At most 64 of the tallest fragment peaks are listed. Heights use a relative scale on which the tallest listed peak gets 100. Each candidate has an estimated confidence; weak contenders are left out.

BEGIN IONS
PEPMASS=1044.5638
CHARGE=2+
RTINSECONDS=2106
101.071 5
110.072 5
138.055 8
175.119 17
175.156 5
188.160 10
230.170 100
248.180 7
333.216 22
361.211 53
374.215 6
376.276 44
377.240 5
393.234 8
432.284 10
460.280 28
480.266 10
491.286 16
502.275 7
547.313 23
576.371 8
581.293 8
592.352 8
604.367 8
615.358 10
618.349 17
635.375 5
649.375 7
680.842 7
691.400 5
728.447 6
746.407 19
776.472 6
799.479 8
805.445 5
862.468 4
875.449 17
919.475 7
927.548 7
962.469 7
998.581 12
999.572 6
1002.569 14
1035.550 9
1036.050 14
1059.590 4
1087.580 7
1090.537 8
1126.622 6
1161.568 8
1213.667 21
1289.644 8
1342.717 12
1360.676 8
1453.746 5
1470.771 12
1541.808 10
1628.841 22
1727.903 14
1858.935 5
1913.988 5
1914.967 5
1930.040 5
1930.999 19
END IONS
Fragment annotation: 175.119 is y1 +R, 374.215 is y3 +QA, 502.275 is y4 +Q, 615.358 is y5 +L, 728.447 is y6 +I, 799.479 is y7 +A, 927.548 is y8 +Q, 998.581 is y9 +A, 1126.622 is y10 +Q, 1213.667 is y11 +S, 1342.717 is y12 +E, 1470.771 is y13 +Q, 1541.808 is y14 +A, 1628.841 is y15 +S, 1727.903 is y16 +V, 361.211 is b1 +(+229.16)-M, 460.280 is b2 +V, 547.313 is b3 +S, 618.349 is b4 +A, 746.407 is b5 +Q, 875.449 is b6 +E, 962.469 is b7 +S, 1090.537 is b8 +Q, 1161.568 is b9 +A, 1289.644 is b10 +Q, 1360.676 is b11 +A, 1913.988 is b16, 491.286 is y9-NH3++, 1453.746 is y13-NH3, 333.216 is a1, 432.284 is a2, 1035.550 is parent-H2O++, 1036.050 is parent-NH3++, 101.071 is Imm-Q, 230.170 is intact tag
Sequences that fit:
1) (+229.16)-MVSAQESQAQAILQQAR, probability 99%
Modifications: a TMT 6/10/11-plex tag on the N-terminus; Elemental formula: C84[13C]4H151N26[15N]O29S; Calculated monoisotopic mass: 2087.0996 Da; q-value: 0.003; Species: Homo sapiens; Termini: one end was not made by the enzyme; Order not shown by the fragments: Q15-A16

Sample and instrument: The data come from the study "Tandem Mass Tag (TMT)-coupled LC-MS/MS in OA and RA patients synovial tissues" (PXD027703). Material from Homo sapiens was analysed. Quantitative proteomics comparing synovial tissue from rheumatoid arthritis and osteoarthritis patients undergoing joint replacement. Patient samples were pooled into three groups per disease, TMT-labelled, combined into one multiplex and fractionated by high pH reversed phase; each run is one fraction of the mixed sample. Recorded for this sample: run type: fraction series; material: synovial tissue; mixed groups: rheumatoid arthritis pools and osteoarthritis pools; extract: high pH reversed-phase peptide fraction. Proteins were digested with trypsin. MS instrument: Q Exactive | fragmentation: HCD.